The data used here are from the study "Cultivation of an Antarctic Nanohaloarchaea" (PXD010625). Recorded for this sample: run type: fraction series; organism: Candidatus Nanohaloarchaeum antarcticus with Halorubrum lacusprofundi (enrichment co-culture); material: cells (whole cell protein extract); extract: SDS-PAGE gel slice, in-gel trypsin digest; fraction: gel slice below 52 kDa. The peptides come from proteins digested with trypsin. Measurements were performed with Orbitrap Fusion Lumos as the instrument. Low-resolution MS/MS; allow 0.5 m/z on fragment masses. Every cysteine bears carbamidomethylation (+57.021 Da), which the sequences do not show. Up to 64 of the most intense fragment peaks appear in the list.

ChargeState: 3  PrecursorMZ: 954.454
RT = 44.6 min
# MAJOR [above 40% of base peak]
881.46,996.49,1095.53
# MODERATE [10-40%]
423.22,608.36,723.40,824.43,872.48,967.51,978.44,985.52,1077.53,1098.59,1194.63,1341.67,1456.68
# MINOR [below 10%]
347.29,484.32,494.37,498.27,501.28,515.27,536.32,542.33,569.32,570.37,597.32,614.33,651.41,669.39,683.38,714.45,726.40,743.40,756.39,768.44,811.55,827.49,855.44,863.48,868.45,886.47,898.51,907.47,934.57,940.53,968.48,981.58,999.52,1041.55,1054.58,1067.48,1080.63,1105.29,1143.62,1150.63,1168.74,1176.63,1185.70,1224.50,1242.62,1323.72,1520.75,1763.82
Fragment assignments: y3 +ATR at 347.29, y4 +F at 494.37, y5 +N at 608.36, y6 +D at 723.40, y7 +T at 824.43, y8 +G at 881.46, y9 +D at 996.49, y10 +V at 1095.53, y11 +V at 1194.63, y12 +F at 1341.67, y13 +D at 1456.68, y16 +SGY at 1763.82, b5 at 501.28, b6 +I at 614.33, b7 +E at 743.40, b8 +E at 872.48, b9 +L at 985.52, b10 +I at 1098.59, b11 +S at 1185.70, b12 +G at 1242.62, b14 +YD at 1520.75, y8-H2O at 863.48, y9-H2O at 978.44, y10-H2O at 1077.53, y11-H2O at 1176.63, y12-H2O at 1323.72, b5-NH3 at 484.32, b6-NH3 at 597.32, b7-NH3 at 726.40, b8-NH3 at 855.44, b9-H2O at 967.51, b10-H2O at 1080.63
First choice: VTADNIEELISGYDFVVDGTDNFATR
Assignment confidence: high, 99%
Molecular formula: C125H189N31O46 | Calculated monoisotopic mass: 2860.3403 Da | Intensity explained: 76% | Cleavages seen: 19 of 25 | Order not fixed by the main ion series: V1-N5, A24-R26